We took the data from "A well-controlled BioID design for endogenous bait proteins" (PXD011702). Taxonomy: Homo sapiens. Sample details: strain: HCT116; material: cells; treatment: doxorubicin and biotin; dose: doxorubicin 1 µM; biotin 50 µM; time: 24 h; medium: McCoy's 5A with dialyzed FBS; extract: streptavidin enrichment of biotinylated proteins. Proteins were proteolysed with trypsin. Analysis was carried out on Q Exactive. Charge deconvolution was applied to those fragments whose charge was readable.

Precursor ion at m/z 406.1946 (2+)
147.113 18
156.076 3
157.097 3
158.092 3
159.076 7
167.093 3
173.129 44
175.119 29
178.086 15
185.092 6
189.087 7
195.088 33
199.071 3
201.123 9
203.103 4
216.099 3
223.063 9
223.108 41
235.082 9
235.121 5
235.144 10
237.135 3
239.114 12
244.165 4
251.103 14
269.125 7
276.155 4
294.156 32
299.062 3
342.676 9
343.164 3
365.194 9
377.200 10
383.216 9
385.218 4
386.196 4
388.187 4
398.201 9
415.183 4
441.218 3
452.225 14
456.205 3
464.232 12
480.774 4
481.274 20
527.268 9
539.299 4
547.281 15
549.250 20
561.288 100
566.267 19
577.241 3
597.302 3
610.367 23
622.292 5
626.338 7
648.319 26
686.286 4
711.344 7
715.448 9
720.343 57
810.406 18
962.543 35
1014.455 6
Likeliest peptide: YSPSTEK
Match probability: 0.95
Could also be: YSVDAEK 0.05
Mods: none; Elemental formula: C35H54N8O14; Calculated mass: 810.3759 Da; Precursor error: -1.6 ppm; Share of listed intensity explained: 27%; Bonds covered: 6 of 6; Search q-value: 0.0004; Protein: Nuclear receptor-binding factor 2 (NRBF2, Q96F24); Residues: 119-125; Protein's organism: Homo sapiens
Annotation, taking the likeliest candidate:
147.113 18 y1
156.076 3 n/a
157.097 3 n/a
158.092 3 n/a
159.076 7 n/a
167.093 3 n/a
173.129 44 n/a
175.119 29 n/a
178.086 15 n/a
185.092 6 n/a
189.087 7 n/a
195.088 33 n/a
199.071 3 n/a
201.123 9 n/a
203.103 4 n/a
216.099 3 n/a
223.063 9 n/a
223.108 41 a2
235.082 9 n/a
235.121 5 n/a
235.144 10 n/a
237.135 3 n/a
239.114 12 n/a
244.165 4 n/a
251.103 14 b2
269.125 7 n/a
276.155 4 y2
294.156 32 n/a
299.062 3 n/a
342.676 9 n/a
343.164 3 n/a
365.194 9 n/a
377.200 10 y3
383.216 9 n/a
385.218 4 n/a
386.196 4 n/a
388.187 4 n/a
398.201 9 n/a
415.183 4 int(PSTE)
441.218 3 n/a
452.225 14 n/a
456.205 3 n/a
464.232 12 y4
480.774 4 n/a
481.274 20 n/a
527.268 9 n/a
539.299 4 n/a
547.281 15 n/a
549.250 20 n/a
561.288 100 y5
566.267 19 n/a
577.241 3 n/a
597.302 3 n/a
610.367 23 n/a
622.292 5 n/a
626.338 7 n/a
648.319 26 y6
686.286 4 n/a
711.344 7 n/a
715.448 9 n/a
720.343 57 n/a
810.406 18 n/a
962.543 35 n/a
1014.455 6 n/a